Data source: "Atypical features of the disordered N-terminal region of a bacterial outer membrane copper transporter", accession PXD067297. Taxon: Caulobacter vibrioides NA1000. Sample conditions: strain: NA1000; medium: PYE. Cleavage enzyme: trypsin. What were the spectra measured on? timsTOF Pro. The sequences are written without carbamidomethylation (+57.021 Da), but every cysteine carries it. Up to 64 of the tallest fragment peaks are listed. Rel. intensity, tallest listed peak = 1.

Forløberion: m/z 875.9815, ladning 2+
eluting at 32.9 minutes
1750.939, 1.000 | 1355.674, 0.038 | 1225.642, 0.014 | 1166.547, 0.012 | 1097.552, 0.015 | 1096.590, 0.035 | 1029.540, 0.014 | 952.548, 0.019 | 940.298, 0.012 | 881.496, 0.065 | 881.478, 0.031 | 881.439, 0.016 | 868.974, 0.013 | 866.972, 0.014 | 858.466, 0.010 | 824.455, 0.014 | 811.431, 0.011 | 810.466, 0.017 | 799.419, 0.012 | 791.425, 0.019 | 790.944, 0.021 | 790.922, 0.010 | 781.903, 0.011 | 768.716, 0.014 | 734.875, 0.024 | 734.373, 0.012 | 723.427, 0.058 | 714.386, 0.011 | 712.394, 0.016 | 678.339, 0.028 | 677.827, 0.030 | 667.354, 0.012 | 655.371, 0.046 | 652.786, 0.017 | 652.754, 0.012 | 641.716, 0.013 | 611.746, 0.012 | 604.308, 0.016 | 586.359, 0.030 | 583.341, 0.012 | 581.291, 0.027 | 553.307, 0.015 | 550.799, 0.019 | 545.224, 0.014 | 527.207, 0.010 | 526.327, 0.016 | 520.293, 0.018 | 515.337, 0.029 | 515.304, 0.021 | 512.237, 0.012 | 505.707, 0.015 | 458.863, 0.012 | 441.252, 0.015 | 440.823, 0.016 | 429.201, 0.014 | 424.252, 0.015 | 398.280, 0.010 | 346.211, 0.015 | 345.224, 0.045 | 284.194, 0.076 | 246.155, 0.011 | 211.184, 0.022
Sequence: GILLEEGSAASHAGIVAR
Confidence: probable
Next best: n/a
Modified residues: none
Chemical formula: C75H127N23O25
Calculated monoisotopic mass: 1749.9373 Da
Precursor mass error: +6.3 ppm
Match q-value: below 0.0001
Protein: phosphoenolpyruvate--protein phosphotransferase (ptsP, A0A0H3C823)
Residues: 357-374
Observed mass: 1749.948 Da
Interpreted peaks:
m/z 246.155: y2
m/z 284.194: b3
m/z 345.224: y3
m/z 429.201: internal LEEG
m/z 441.252: y9^2+
m/z 515.337: y5
m/z 520.293: y11^2+
m/z 526.327: b5
m/z 586.359: y6
m/z 604.308: y13-H2O^2+
m/z 655.371: b6
m/z 677.827: y14^2+
m/z 712.394: b7
m/z 723.427: y7
m/z 734.373: y15^2+
m/z 781.903: y16-H2O^2+
m/z 790.922: y16^2+
m/z 791.425: y16^2+ iso1
m/z 799.419: b8
m/z 810.466: y8
m/z 866.972: precursor-H2O^2+
m/z 881.496: y9
m/z 952.548: y10
m/z 1096.590: y12
m/z 1225.642: y13
m/z 1750.939: precursor